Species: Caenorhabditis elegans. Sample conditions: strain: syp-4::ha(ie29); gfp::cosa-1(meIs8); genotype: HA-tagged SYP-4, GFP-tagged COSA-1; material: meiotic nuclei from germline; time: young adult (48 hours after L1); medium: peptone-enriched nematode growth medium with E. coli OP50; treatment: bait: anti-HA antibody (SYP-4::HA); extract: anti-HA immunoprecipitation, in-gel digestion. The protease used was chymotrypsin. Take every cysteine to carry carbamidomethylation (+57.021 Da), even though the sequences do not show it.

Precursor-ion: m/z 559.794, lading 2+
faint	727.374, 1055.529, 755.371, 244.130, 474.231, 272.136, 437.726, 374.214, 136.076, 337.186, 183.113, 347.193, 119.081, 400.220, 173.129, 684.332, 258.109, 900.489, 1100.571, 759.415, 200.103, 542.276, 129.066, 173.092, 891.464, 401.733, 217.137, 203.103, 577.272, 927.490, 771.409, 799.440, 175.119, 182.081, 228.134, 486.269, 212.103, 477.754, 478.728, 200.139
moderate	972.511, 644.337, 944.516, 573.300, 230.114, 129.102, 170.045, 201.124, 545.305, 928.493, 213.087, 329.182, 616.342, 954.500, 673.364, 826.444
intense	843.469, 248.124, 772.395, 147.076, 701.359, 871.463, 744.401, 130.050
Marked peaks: 129.07 (y1-H2O), 130.05 (y1-NH3), 147.08 (y1), 173.13 (int. TV-CO), 183.11 (int. TV-H2O), 200.10 (int. AGA), 201.12 (int. TV), 203.10 (int. TT), 228.13 (int. VAG), 230.11 (y2-H2O), 248.12 (y2), 272.14 (b2), 329.18 (y3-H2O), 347.19 (y3), 400.22 (y4-H2O), 474.23 (b4), 477.75 (b10-H2O^2+), 545.31 (a5), 573.30 (b5), 616.34 (a6), 644.34 (b6), 673.36 (a7), 684.33 (b7-NH3), 701.36 (b7), 744.40 (a8), 755.37 (b8-NH3), 772.40 (b8), 843.47 (a9), 871.46 (b9), 944.52 (a10), 954.50 (b10-H2O), 972.51 (b10)
First choice: RDTTVAGAVTQ (prob. 0.99)
Modified residues: none; Elemental formula: C45H79N15O18; Cleavages seen: 8 of 10; Protein: Large ribosomal subunit protein eL20 (rpl-18A, O44480); Residues: 101-111; Organism: Caenorhabditis elegans; Order not fixed by the main ion series: R1-D2